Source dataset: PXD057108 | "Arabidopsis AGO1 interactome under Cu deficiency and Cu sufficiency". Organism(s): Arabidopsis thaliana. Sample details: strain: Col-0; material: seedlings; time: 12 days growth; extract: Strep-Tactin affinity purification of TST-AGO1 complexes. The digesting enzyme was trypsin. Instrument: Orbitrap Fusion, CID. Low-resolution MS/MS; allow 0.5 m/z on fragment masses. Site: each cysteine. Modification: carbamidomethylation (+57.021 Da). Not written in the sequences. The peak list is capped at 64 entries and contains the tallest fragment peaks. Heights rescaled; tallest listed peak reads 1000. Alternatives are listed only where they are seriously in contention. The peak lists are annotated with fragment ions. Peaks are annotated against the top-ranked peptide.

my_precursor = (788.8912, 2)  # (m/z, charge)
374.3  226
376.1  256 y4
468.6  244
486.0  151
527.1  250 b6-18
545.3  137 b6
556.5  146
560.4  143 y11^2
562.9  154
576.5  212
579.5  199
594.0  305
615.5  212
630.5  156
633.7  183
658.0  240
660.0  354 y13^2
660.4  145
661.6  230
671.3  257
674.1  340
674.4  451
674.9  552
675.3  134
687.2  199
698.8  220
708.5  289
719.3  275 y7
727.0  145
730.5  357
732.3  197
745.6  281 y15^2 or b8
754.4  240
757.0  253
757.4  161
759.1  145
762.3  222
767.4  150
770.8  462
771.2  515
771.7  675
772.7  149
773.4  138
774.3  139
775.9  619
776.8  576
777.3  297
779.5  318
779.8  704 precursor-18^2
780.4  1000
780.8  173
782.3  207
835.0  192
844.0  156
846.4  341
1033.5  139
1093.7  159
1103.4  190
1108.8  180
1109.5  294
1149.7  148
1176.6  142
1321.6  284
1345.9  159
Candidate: SNGQASSLLQSQGSGR (0.55) / something unlisted (0.45)
Precursor neutral mass: 1575.768 Da